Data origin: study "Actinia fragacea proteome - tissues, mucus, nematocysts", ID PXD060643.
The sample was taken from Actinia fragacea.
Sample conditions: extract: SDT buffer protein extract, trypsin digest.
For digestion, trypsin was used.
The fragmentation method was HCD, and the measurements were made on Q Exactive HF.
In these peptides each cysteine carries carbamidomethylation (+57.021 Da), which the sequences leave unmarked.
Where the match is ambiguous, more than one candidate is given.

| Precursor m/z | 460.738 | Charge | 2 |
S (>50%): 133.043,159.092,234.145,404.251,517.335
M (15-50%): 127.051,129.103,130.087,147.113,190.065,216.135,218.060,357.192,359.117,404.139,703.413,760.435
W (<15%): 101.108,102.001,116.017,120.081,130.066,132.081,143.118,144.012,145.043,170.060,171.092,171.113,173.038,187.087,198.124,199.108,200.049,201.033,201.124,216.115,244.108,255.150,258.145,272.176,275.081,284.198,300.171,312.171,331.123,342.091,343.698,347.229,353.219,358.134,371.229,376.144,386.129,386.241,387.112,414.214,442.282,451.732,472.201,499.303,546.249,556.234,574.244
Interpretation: CGWLGISK (prob. 0.99)
Mods: only the fixed ones; Molecular formula: C41H65N11O11S; Calculated monoisotopic mass: 919.4586 Da; Bonds covered: 7 of 7; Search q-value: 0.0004; From protein: Integumentary mucin C.1-like (LOC116298803, A0A6P8IC48); Termini: one end was not made by the enzyme
Identified fragments:
mz,ion
234.145,y2
159.092,imm W
404.251,y4
133.043,a1
517.335,y5
218.060,b2
129.103,y1-H2O
147.113,y1
404.139,b3
216.135,y2-H2O
190.065,a2
760.435,y7
130.087,y1-NH3
357.192,internal GWL
703.413,y6
244.108,internal GW
347.229,y3
414.214,internal GWLG
376.144,a3
272.176,internal WL-CO
171.113,internal LG
300.171,internal WL
143.118,internal LG-CO
556.234,b5-H2O
451.732,precursor-H2O++
258.145,internal GIS
200.049,b2-H2O
574.244,b5
546.249,a5
371.229,internal LGIS
216.115,internal GW-CO
386.129,b3-H2O
284.198,internal LGI
101.108,imm K
343.698,y6-NH3++
201.124,internal IS
386.241,y4-H2O